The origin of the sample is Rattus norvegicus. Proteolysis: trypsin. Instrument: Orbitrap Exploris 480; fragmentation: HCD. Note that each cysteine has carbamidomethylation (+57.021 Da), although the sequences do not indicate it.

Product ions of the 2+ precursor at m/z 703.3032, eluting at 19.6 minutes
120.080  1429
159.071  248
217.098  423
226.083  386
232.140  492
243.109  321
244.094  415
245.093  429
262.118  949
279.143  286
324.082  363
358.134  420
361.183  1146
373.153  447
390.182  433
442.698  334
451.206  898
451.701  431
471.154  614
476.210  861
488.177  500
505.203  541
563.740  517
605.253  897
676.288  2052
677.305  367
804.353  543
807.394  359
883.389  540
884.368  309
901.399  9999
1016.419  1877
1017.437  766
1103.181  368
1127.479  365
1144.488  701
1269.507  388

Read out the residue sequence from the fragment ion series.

Precursor neutral mass is 1404.592 Da (m/z 703.3032, charge state 2+).

We read the y series from the C-terminus, starting from water plus a proton (19.018):
y2 232.140: +213.122 = possibly G + R, or N + V
y3 361.183: +129.043 = E
y4 476.210: +115.027 = D
y5 605.253: +129.043 = E
y6 676.288: +71.035 = A
y7 804.353: +128.065 = Q
y8 901.399: +97.046 = P
y9 1016.419: +115.020 = D
y10 1144.488: +128.069 = Q
From: last y ion; to: whole peptide (MH+); difference: 261.11 = possibly F + N

b ions, from the N-terminus, starting at a proton (1.007):
b2 262.118: +261.111 = possibly F + N
b3 390.182: +128.064 = Q
b4 505.203: +115.021 = D

Sequence with mass gaps: (261.111 Da)QDPQAEDE(213.122 Da).

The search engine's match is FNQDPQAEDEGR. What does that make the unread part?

FN weighs 261.111, for the gap of 261.111.
GR weighs 213.123, for the gap of 213.122.
The whole peptide comes to 1404.591 Da, against 1404.592 measured.

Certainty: 0.99
Labelled peaks:
120.080  imm(F)
232.140  y2
243.109  internal NQ
244.094  internal QD
245.093  b2-NH3
262.118  b2
358.134  internal NQD
361.183  y3
373.153  b3-NH3
390.182  b3
451.206  y8^2
476.210  y4
488.177  b4-NH3
505.203  b4
563.740  y10-H2O^2
605.253  y5
676.288  y6
804.353  y7
883.389  y8-H2O
884.368  y8-NH3
901.399  y8
1016.419  y9
1144.488  y10